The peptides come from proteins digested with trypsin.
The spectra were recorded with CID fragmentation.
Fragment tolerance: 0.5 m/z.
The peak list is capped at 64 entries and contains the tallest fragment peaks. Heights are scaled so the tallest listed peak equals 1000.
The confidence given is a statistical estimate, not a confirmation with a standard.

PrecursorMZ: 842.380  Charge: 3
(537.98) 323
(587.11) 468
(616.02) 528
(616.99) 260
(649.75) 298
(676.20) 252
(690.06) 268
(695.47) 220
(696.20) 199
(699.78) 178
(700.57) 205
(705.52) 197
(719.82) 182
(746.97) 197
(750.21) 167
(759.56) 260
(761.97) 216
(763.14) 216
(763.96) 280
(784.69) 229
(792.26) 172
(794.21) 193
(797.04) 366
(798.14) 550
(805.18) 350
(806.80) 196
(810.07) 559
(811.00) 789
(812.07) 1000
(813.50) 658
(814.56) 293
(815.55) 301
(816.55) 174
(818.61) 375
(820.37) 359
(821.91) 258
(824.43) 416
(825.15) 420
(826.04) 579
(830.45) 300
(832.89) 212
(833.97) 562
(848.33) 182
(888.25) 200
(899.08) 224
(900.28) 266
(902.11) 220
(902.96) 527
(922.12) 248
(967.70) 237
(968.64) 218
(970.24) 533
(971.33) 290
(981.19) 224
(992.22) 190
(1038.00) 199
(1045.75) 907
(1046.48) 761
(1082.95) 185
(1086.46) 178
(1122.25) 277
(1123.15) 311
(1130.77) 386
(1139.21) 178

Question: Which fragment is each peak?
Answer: 587.11 = y4 | 812.07 = y6 | 1046.48 = y8 | 616.02 = y10++ | 798.14 = y13++ | 1038.00 = y17++ | 1130.77 = y19++ | 794.21 = b7 | 1082.95 = b19++ | 970.24 = b17++ or b9-H2O

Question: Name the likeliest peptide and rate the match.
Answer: YTSVTLEHGM(ox)C(cam)PSFSPQPEWR
ID confidence: secure
Close rivals: none